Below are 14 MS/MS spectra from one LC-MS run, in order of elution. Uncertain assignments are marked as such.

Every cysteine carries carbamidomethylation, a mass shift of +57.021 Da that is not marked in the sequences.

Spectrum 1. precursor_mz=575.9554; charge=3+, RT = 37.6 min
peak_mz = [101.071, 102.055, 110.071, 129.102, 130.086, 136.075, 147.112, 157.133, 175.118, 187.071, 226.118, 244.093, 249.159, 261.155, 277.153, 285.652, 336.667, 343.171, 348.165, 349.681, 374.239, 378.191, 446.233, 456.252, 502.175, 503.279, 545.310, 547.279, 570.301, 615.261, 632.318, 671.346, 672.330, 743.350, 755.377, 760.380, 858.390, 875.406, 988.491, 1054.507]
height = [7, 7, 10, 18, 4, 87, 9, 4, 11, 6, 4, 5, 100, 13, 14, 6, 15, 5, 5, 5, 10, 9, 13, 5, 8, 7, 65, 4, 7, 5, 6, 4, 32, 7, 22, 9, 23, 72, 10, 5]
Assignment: RADLNQGIGEPQ[Deamidated]SPSR (0.98)
Modified residues: deamidation on Q12
Formula: C70H116N24O27
Source protein: EF-hand domain-containing protein D2 (EFHD2, Q96C19)
Residues the ladder does not order: R1-D3, G9-E10, P11-Q12, S13-S15
Identified fragments:
y1 175.118
y4 446.233
y6 672.330
y6²⁺ 336.667
y8 858.390
b3 343.171
b4 456.252
b5 570.301
b5²⁺ 285.652
b6²⁺ 349.681
b7 755.377
b7²⁺ 378.191
immonium Q 101.071
immonium E 102.055

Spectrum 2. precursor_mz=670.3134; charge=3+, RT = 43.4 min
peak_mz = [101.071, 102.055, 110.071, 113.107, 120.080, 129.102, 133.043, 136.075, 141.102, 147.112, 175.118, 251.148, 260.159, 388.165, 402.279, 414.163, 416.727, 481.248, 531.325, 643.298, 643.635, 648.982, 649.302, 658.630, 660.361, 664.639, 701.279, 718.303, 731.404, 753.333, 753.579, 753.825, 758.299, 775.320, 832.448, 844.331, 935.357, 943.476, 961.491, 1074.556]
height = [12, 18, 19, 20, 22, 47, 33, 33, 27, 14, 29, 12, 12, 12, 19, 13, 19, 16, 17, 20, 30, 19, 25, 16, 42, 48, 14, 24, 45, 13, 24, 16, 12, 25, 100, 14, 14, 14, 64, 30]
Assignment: [Formyl]-KMEDSVGCLETAEEVKR (0.65); KMEDS[Formyl]VGCLETAEEVKR (0.25)
Source protein: Myosin-9 (MYH9, P35579)
Identified fragments, assuming the first:
y1 175.118
y3 402.279
y4 531.325
y5 660.361
y6 731.404
y7 832.448
y7²⁺ 416.727
y8 961.491
y8²⁺ 481.248
b6 718.303
b7 775.320
b7²⁺ 388.165
b8 935.357
y8-H2O 943.476
b6-NH3 701.279
b7-NH3 758.299
a1 129.102
precursor-NH3³⁺ 664.639
immonium E 102.055
immonium C(cam) 133.043

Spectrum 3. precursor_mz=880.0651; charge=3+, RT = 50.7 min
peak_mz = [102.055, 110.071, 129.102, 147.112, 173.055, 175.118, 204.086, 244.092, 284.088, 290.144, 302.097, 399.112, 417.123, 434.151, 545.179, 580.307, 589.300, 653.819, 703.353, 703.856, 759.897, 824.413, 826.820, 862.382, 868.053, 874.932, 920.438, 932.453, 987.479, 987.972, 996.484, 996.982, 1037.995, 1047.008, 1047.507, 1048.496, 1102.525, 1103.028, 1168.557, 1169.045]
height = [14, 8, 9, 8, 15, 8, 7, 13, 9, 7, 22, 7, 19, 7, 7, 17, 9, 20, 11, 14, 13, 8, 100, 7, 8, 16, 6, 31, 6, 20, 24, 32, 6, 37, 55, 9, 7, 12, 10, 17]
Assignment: DGEDQTQDTELVETRPAGDGTFQK at M+1 (0.70); DGEDQTQ[Deamidated]DTELVETRPAGDGTFQK (0.15)
Identified fragments, assuming the first:
y1 147.112
y5 580.307
y9 920.438
y11²⁺ 589.300
y12²⁺ 653.819
y13²⁺ 703.353
y14²⁺ 759.897
y15²⁺ 824.413
y16²⁺ 874.932
y17²⁺ 932.453
y18²⁺ 996.484
y19²⁺ 1047.008
y21²⁺ 1168.557
b2 173.055
b3 302.097
b4 417.123
b5 545.179
y1-H2O 129.102
y18-H2O²⁺ 987.479
y18-NH3²⁺ 987.972
y19-H2O²⁺ 1037.995
y20-NH3²⁺ 1102.525
b3-H2O 284.088
b4-H2O 399.112
DQ internal 244.092
immonium E 102.055
y13²⁺ iso1 703.856
y18²⁺ iso1 996.982
y19²⁺ iso1 1047.507
y20-NH3²⁺ iso1 1103.028

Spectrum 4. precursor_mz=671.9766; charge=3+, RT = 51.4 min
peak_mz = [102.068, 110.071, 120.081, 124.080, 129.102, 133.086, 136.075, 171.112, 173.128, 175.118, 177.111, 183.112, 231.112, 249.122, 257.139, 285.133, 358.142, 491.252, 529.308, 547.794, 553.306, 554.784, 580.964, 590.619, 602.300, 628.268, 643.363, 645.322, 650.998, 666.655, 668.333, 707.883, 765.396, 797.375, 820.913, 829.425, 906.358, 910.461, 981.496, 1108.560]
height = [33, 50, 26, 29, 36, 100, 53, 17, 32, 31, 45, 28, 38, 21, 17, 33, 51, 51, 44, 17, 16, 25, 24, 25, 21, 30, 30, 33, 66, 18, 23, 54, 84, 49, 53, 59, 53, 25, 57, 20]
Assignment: HFVDEYDPTIEDSYRK (0.90)
Modified residues: none
Formula: C90H128N22O31
Residues the ladder does not order: H1-F2, V3-E5, Y6-D7, P8-T9, S13-K16
Identified fragments:
y4 553.306
y5 668.333
y6 797.375
y7 910.461
y9 1108.560
y9²⁺ 554.784
b2 285.133
b5 628.268
b7 906.358
y1-H2O 129.102
a2 257.139
immonium H 110.071
immonium F 120.081
immonium Y 136.075

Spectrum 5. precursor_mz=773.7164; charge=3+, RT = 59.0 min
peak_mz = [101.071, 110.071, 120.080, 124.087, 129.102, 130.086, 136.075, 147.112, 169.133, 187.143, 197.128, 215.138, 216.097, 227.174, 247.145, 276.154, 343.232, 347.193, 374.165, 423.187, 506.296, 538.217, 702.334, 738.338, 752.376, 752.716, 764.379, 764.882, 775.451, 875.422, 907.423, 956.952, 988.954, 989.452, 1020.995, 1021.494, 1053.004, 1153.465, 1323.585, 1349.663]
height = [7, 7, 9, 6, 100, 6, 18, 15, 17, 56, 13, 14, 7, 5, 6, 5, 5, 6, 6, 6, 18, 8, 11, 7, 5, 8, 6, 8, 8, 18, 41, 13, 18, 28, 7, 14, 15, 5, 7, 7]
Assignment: TLKYPIEHGIITNWDDM[Oxidation]EK (0.90)
Modified residues: oxidation on M17
Formula: C104H159N25O33S
Residues the ladder does not order: T1-L2, P5-D15
Identified fragments:
y1 147.112
y2 276.154
y3 423.187
y4 538.217
y15²⁺ 907.423
y16²⁺ 988.954
y17²⁺ 1053.004
y17³⁺ 702.334
b2 215.138
b3 343.232
b4 506.296
y1-H2O 129.102
y1-NH3 130.086
y15-CH4SO²⁺ 875.422
y16-CH4SO²⁺ 956.952
y17-CH4SO²⁺ 1020.995
b2-H2O 197.128
a2 187.143
precursor-CH4SO³⁺ 752.376
TN internal 216.097
II internal 227.174
immonium H 110.071
immonium Y 136.075
precursor-CH4SO³⁺ iso1 752.716
y16²⁺ iso1 989.452
y17-CH4SO²⁺ iso1 1021.494

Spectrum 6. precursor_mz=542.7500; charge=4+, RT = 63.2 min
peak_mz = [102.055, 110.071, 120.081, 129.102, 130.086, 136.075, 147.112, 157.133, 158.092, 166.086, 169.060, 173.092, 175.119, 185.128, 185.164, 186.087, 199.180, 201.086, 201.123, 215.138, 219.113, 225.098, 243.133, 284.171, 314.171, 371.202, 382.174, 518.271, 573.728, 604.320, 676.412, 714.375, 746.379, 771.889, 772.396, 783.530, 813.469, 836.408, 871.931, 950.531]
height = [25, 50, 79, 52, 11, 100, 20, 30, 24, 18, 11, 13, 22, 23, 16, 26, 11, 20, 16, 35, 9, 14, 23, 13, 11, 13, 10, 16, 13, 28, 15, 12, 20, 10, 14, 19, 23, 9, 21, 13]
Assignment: [Formyl]-GDSKKDDEENYLDLFSHK (0.30)
Identified fragments:
y1 147.112
y2 284.171
y3 371.202
y4 518.271
y6 746.379
b10²⁺ 573.728
y1-H2O 129.102
y1-NH3 130.086
immonium E 102.055
immonium H 110.071
immonium F 120.081
immonium Y 136.075

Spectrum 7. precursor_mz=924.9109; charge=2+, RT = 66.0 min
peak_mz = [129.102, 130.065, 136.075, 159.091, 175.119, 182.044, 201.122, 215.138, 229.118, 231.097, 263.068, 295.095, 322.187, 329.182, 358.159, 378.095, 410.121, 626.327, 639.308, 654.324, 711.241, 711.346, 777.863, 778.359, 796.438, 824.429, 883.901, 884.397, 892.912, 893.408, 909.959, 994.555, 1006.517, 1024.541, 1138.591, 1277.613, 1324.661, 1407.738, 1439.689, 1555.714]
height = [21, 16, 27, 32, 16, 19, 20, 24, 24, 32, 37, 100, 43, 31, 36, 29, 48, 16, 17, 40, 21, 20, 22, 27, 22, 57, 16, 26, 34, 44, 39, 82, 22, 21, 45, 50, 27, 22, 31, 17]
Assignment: YPIEHGIITNWDDM[Oxidation]E (0.70)
Identified fragments:
y2 295.095
y3 410.121
b9 1024.541
b10 1138.591
b11 1324.661
b12 1439.689
b13²⁺ 777.863
y2-CH4SO 231.097
b11-NH3²⁺ 654.324
b12-H2O²⁺ 711.346
precursor-CH4SO²⁺ 892.912
ITN internal 329.182
DDM[Oxidation] internal 378.095
immonium Y 136.075
immonium W 159.091
b13²⁺ iso1 778.359
precursor-CH4SO²⁺ iso1 893.408

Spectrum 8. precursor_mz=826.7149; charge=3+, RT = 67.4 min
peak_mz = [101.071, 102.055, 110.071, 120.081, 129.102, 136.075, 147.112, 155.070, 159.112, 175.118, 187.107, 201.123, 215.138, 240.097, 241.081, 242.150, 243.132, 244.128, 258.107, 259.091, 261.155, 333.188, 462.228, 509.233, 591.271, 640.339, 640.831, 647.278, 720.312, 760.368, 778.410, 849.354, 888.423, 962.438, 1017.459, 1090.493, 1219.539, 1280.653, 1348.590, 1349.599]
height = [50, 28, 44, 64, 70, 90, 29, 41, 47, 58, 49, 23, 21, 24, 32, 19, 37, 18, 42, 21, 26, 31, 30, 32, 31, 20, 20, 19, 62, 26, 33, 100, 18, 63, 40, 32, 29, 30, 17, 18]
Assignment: KM[Oxidation]QQN[Deamidated]IQELEEQLEEEESAR (0.35); KM[Oxidation]QQ[Deamidated]NIQELEEQLEEEESAR (0.30); KM[Oxidation]Q[Deamidated]QNIQELEEQLEEEESAR (0.30)
Source protein: Myosin-9 (MYH9, P35579)
Identified fragments, assuming the first:
y1 175.118
y3 333.188
y4 462.228
y5 591.271
y6 720.312
y7 849.354
y8 962.438
y9 1090.493
y10 1219.539
y11 1348.590
b5 647.278
b6 760.368
b7 888.423
b8 1017.459
b8²⁺ 509.233
immonium Q 101.071
immonium E 102.055
y11 iso1 1349.599

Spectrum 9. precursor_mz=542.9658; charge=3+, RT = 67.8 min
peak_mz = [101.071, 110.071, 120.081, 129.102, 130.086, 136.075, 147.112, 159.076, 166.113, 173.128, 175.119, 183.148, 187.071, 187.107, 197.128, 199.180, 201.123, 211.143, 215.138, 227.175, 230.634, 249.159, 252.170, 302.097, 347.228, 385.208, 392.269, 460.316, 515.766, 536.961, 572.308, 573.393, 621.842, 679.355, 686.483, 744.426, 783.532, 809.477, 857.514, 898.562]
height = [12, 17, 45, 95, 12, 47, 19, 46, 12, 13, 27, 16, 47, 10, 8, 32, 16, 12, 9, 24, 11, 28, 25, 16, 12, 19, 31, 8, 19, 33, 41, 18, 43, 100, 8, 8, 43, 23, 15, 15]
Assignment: [Formyl]-LKDVLLQVDDERR (0.75); LK[Formyl]DVLLQVDDERR (0.10)
Source protein: Myosin-9 (MYH9, P35579)
Identified fragments, assuming the first:
y1 175.119
y2²⁺ 166.113
y3²⁺ 230.634
y8²⁺ 515.766
y9²⁺ 572.308
y10²⁺ 621.842
y11²⁺ 679.355
b3 385.208
b2-H2O 252.170
precursor-H2O³⁺ 536.961
immonium Q 101.071

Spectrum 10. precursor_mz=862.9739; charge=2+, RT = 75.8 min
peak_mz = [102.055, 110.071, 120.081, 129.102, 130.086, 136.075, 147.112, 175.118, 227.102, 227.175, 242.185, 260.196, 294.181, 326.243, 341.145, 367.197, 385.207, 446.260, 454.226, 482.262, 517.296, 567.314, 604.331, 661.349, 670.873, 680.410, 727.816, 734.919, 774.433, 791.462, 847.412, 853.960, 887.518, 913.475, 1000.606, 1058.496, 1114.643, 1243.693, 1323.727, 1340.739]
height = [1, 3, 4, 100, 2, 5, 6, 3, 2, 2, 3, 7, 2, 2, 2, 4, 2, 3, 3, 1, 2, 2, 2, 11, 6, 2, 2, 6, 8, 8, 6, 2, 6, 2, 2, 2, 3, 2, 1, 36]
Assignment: [Formyl]-DIKPENLLLGSAGELK (0.90)
Modified residues: formylation on the N-terminus
Formula: C76H129N19O26
Source protein: Aurora kinase A (AURKA, O14965)
Residues the ladder does not order: G13-E14
Identified fragments:
y1 147.112
y2 260.196
y4 446.260
y5 517.296
y6 604.331
y7 661.349
y8 774.433
y9 887.518
y10 1000.606
y11 1114.643
y12 1243.693
y13 1340.739
y13²⁺ 670.873
y14²⁺ 734.919
y15²⁺ 791.462
b3 385.207
b4 482.262
y1-H2O 129.102
y1-NH3 130.086
y2-H2O 242.185
b3-H2O 367.197
precursor-H2O²⁺ 853.960
PE internal 227.102
LL internal 227.175
PEN internal 341.145
PENL internal 454.226
PENLL internal 567.314
immonium E 102.055

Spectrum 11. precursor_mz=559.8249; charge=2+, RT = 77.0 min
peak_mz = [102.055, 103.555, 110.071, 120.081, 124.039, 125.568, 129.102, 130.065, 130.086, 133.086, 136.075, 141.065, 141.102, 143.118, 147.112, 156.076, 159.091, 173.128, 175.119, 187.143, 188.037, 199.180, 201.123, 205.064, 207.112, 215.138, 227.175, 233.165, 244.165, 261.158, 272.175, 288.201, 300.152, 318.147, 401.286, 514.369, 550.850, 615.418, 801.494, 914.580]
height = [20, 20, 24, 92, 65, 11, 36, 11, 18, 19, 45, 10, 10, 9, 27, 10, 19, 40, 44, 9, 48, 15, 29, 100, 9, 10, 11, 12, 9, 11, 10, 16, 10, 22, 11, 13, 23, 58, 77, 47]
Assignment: GM[Oxidation]IWTIILR (0.99)
Modified residues: oxidation on M2
Formula: C52H87N13O12S
Residues the ladder does not order: G1-M2
Identified fragments:
y1 175.119
y2 288.201
y3 401.286
y4 514.369
y5 615.418
y6 801.494
y7 914.580
b2 205.064
b3 318.147
b2-CH4SO 141.065
immonium W 159.091

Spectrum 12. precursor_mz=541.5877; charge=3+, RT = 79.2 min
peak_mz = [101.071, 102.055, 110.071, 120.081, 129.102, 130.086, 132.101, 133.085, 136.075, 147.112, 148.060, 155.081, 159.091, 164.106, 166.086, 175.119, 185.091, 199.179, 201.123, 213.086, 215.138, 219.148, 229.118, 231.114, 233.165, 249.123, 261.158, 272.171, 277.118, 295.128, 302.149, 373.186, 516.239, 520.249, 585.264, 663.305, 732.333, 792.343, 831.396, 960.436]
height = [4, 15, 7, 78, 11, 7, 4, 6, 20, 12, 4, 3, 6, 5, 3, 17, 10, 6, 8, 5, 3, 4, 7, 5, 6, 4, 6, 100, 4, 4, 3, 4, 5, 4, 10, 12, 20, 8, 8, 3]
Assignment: N[Deamidated]PPGFAFVEFEDPR (0.98)
Modified residues: deamidation on N1
Formula: C76H103N17O23
Residues the ladder does not order: N1-P2, P3-A6, E11-D12
Identified fragments:
y1 175.119
y2 272.171
y4 516.239
y5 663.305
y6 792.343
b2 213.086
b6 585.264
b7 732.333
b8 831.396
b9 960.436
a2 185.091
PG internal 155.081
VE-CO internal 201.123
VE internal 229.118
EF-CO internal 249.123
EF internal 277.118
PGF internal 302.149
PGFA internal 373.186
PGFAF internal 520.249
immonium E 102.055
immonium F 120.081

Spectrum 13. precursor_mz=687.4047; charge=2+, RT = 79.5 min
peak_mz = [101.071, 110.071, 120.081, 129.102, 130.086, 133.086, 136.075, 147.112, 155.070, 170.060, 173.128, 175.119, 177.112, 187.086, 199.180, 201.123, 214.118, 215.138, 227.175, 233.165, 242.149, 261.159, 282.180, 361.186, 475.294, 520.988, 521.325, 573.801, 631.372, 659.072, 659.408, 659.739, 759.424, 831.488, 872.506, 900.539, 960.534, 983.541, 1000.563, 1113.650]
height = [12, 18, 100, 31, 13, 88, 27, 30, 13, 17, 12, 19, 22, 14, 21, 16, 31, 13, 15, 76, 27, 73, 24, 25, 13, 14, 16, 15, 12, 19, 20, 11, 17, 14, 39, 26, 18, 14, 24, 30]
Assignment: FLLQLQEELLK (0.99)
Modified residues: none
Formula: C65H108N14O18
Source protein: FACT complex subunit SPT16 (SUPT16H, Q9Y5B9)
Residues the ladder does not order: F1-L2, Q6-L10
Identified fragments:
y1 147.112
y6 759.424
y7 872.506
y8 1000.563
y9 1113.650
b2 261.159
y1-H2O 129.102
y1-NH3 130.086
y8-NH3 983.541
a2 233.165
LL-CO internal 199.180
LL internal 227.175
LQ internal 242.149
immonium Q 101.071
immonium F 120.081

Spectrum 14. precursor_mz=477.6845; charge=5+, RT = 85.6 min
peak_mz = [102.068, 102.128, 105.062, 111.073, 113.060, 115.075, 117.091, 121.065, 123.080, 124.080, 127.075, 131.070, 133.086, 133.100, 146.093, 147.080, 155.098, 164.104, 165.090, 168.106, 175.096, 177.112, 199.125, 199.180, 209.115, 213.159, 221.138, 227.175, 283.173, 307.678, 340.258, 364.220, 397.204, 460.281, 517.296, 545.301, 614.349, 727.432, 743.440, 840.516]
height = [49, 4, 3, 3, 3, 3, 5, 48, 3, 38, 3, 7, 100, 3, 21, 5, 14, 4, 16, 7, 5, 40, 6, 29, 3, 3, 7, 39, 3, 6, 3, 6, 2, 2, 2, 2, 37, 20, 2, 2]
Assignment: STITSREVQTAVRLLLPGELAK at M+2 (0.50); STISSREIQTAVRLLLPGELAK at M+2 (0.05)
Identified fragments, assuming the first:
y5 517.296
y6 614.349
y6²⁺ 307.678
y7 727.432
y7²⁺ 364.220
y8 840.516

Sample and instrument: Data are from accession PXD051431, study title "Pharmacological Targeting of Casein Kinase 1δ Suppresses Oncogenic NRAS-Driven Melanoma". Organism(s): Homo sapiens. Recorded for this sample: material: cells; treatment: bait: FLAG-S-USP46; extract: tandem affinity purification (anti-FLAG then S-protein). Protein digestion was performed with trypsin. For these measurements the instrument was Q Exactive and fragmentation was done by HCD.